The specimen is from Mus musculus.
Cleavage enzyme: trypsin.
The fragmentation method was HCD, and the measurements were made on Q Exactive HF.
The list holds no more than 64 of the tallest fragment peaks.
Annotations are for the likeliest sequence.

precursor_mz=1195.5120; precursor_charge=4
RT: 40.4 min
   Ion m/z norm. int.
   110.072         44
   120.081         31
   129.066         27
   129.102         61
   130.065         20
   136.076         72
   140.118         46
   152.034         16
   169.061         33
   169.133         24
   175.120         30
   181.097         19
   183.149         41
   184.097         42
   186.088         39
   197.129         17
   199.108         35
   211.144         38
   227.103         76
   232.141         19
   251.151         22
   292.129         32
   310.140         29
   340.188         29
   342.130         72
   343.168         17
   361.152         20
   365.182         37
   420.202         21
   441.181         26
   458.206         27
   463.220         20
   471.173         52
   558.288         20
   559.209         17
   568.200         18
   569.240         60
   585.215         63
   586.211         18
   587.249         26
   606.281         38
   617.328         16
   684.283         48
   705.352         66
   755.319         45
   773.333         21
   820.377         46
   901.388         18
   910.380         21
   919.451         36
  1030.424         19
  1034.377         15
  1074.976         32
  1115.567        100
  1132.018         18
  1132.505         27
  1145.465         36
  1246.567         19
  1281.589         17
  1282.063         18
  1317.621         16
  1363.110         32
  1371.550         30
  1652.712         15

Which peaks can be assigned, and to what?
{"y_1+": 175.120, "y_3+": 420.202, "y_4+": 606.281, "y_5+": 705.352, "y_6+": 820.377, "y_7+": 919.451, "y_9+": 1115.567, "y_9++": 558.288, "y_11+": 1317.621, "y_14+": 1652.712, "y_18++": 1074.976, "y_21++": 1281.589, "y_22++": 1363.110, "b_2+": 227.103, "b_5+": 587.249, "b_6+": 773.333, "b_7+": 901.388, "b_8+": 1030.424, "b_9+": 1145.465, "b_11+": 1371.550, "b_3-H2O+": 310.140, "b_4-H2O+": 441.181, "b_5-H2O+": 569.240, "b_6-H2O+": 755.319, "a_2+": 199.108, "int. PV-CO": 169.133, "int. PV": 197.129, "int. EDP": 342.130, "int. TMQ": 361.152, "int. PTMQ": 458.206, "int. YAK[Succinyl]": 463.220, "int. EDPE": 471.173, "int. PEDEN": 585.215, "int. PEDENV": 684.283, "H immonium": 110.072, "F immonium": 120.081, "Y immonium": 136.076}

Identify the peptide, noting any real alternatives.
{"EPTMQWQEDPEPEDENVYAK[Succinyl]NPDFHGYDSDPVVDVWNMR": "confident"}

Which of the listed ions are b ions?
b2, b5, b6, b7, b8, b9 and b11.